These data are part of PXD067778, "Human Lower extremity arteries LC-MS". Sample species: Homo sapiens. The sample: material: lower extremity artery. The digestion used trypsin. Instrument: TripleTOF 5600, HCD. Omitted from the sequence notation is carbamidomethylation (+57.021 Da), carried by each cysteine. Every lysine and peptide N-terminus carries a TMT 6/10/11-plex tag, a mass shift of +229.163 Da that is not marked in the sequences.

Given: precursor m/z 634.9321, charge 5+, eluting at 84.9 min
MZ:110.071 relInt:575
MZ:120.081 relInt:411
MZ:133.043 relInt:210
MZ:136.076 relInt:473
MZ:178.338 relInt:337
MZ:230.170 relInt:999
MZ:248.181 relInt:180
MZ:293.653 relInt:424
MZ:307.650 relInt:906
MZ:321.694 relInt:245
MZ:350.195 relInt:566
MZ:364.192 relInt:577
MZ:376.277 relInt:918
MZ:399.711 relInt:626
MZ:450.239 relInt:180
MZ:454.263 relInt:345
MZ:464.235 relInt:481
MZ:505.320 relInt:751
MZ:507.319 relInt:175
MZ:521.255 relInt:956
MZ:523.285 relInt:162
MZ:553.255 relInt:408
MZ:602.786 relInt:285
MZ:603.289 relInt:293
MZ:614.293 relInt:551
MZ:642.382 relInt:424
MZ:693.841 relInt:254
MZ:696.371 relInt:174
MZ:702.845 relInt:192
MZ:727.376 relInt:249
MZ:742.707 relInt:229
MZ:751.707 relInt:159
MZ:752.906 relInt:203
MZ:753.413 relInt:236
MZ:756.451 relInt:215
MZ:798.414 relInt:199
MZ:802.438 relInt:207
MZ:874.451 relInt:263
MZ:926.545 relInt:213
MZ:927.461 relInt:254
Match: no confident match
Precursor neutral mass: 3169.624 Da